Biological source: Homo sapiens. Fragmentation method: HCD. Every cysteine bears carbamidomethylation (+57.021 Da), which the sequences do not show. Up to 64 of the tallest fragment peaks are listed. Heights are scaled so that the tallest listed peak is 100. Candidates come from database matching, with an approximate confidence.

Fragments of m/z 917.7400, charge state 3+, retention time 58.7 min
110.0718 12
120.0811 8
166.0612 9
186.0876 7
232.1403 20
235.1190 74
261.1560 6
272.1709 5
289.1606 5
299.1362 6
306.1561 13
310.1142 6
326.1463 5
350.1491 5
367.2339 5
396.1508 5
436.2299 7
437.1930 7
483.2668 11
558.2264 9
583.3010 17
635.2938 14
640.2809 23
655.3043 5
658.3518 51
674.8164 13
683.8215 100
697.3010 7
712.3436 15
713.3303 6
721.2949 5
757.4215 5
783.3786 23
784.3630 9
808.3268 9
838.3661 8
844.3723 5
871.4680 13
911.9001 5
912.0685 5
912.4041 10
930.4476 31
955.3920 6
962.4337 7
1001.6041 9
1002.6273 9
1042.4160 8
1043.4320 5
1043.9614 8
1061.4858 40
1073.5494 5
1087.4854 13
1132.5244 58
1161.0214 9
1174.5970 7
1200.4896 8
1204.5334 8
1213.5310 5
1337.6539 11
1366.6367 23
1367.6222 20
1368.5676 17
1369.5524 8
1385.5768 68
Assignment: ANGTSFSYTFHGDPHAMFAEFFGGR (very strong)
Modifications: none; Calculated mass: 2750.1972 Da; Error: +0.3 ppm; Bond coverage: 20 of 24; From protein: DnaJ homolog subfamily B member 1 (DNAJB1, P25685); Location: 85-109; Organism: Homo sapiens; Residues the ladder does not order: A1-N2, G3-T4, G12-D13, G24-R25
Peaks accounted for: 110.0718 = Imm-H, 120.0811 = Imm-F, 186.0876 = b2+, 232.1403 = y2+, 235.1190 = PH internal, 289.1606 = y3+, 306.1561 = PHA internal, 310.1142 = HGD internal, 326.1463 = b4-H2O+, 436.2299 = y4+, 583.3010 = y5+, 635.2938 = y11++, 655.3043 = PHAMFA internal, 674.8164 = y12-H2O++, 683.8215 = y12++, 712.3436 = y6+, 783.3786 = y7+, 838.3661 = y15++, 911.9001 = y16++, 912.0685 = prec-NH3+++, 912.4041 = prec-NH3+++ isotope, 930.4476 = y8+, 962.4337 = y17++, 1043.9614 = y18++, 1061.4858 = y9+, 1087.4854 = y19++, 1132.5244 = y10+, 1161.0214 = y20++, 1204.5334 = y21++, 1213.5310 = b11+, 1366.6367 = y12+, 1385.5768 = b13+